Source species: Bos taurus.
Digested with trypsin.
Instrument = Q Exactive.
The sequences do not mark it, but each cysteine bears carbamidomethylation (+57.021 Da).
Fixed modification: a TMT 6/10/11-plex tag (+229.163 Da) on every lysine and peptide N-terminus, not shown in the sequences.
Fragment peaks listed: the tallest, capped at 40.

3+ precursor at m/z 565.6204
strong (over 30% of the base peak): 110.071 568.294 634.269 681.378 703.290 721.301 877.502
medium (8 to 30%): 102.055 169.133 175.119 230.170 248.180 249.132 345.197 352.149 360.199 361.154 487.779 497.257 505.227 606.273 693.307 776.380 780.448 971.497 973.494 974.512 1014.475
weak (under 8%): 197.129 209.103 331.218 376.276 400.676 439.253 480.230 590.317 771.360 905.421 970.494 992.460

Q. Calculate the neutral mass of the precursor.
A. 1693.839 Da, the result of (m/z minus 1.00728) times 3.

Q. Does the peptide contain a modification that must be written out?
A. None.

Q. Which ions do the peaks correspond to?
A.
- y1, 175.119
- y3, 360.199
- y4, 497.257
- y4++, 249.132
- y5, 568.294
- y6, 681.378
- y7, 780.448
- y8, 877.502
- y8++, 439.253
- y9++, 487.779
- b1, 345.197
- b2, 505.227
- b3, 634.269
- b4, 721.301
- b7, 1014.475
- y4-NH3, 480.230
- b4-H2O, 703.290
- a3, 606.273
- a4, 693.307
- int. PV-CO, 169.133
- int. PV, 197.129
- int. AH, 209.103
- E immonium, 102.055
- H immonium, 110.071
- whole tag, 230.170

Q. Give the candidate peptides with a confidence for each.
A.
1. DCESPPVIAHGQR (confidence 99%)

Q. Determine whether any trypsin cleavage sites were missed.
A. None present.

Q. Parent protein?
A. C4b-binding protein alpha-like (LOC510860, Q1RMN9), residues 29 to 41.